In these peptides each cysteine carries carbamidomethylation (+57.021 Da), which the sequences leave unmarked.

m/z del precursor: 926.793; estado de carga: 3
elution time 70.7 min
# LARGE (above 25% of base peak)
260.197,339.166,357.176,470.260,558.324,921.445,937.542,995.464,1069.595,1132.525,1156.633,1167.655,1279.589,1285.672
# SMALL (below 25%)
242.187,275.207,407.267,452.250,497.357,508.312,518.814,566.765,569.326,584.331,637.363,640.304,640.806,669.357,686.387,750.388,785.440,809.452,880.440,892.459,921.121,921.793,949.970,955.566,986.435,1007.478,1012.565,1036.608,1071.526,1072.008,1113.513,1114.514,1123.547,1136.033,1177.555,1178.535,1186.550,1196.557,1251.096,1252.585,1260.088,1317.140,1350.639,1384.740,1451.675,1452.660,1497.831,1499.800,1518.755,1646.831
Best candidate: LVRPEVDVMCTAFHDNEETFLKK 0.60
Ion assignments:
921.121  p-NH3^3
1123.547  y(9)
275.207  y(2)
1518.755  b(13)
809.452  b(7)
1007.478  b(17)^2
1113.513  b(19)-H2O^2
1196.557  y(20)-H2O^2
1252.585  b(21)^2

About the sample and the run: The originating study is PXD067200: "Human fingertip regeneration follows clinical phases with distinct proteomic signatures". Derived from Homo sapiens. The proteins were cleaved with trypsin. Data acquired on Q Exactive HF.